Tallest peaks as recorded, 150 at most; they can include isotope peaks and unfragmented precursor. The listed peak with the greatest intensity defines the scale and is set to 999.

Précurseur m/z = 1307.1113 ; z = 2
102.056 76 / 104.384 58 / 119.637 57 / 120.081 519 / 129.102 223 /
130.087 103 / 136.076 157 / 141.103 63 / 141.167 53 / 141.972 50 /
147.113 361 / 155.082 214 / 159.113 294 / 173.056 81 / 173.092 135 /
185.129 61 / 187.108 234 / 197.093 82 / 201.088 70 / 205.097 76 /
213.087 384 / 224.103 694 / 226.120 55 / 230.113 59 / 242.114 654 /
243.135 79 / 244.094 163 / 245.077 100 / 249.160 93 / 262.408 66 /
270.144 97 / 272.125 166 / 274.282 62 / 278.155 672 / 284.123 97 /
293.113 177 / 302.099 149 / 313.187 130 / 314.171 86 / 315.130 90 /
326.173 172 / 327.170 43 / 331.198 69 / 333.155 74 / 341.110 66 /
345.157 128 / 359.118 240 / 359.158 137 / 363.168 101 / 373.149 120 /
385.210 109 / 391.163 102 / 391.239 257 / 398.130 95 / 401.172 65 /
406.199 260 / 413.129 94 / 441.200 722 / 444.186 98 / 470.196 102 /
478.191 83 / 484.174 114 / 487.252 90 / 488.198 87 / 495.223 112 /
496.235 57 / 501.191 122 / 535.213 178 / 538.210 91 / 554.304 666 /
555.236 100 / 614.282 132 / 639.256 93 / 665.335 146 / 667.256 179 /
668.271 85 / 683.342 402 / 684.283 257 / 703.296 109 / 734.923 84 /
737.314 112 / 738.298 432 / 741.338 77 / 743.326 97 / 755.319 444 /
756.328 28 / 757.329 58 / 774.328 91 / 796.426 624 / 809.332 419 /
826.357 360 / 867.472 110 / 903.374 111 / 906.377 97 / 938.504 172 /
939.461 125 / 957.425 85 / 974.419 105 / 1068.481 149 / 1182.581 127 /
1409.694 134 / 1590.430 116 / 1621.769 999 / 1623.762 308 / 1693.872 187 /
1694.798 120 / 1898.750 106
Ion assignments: y1 at 147.113, y2 at 278.155, y3 at 391.239, y4 at 554.304, y5 at 683.342, y6 at 796.426, y7 at 867.472, y8 at 938.504, y12 at 1409.694, y14 at 1621.769, b2 at 173.092, b9 at 774.328, y1-H2O at 129.102, y1-NH3 at 130.087, y5-H2O at 665.335, b2-H2O at 155.082, b3-H2O at 242.114, b10-H2O at 903.374, b11-H2O at 974.419, int EGG at 244.094, int VGD at 272.125, int APD at 284.123, int GDE at 302.099, int ALE at 314.171, int NEA at 315.130, int PDI at 326.173, int GGFA at 333.155, int DNE-H2O at 341.110, int DNE at 359.118, int SVGD at 359.158, int EAAL at 385.210, int EGGF at 391.163, int LEY at 406.199, int PDID at 441.200, int PDIDNE at 684.283, imm E at 102.056, imm F at 120.081, imm Y at 136.076
Putative peptide: ATSVGDEGGFAPDIDNEAALEYIMK, probability 0.99
Theoretical neutral mass: 2612.1952 Da
Error: +4.9 ppm
Backbone bonds with an ion: 12 of 24
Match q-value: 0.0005
From protein: Enolase (eno, A0AA87NK67)

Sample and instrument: The sample: organism: Treponema sp. T19; material: cell pellet. Proteins were proteolysed with trypsin. What were the spectra measured on? Q Exactive.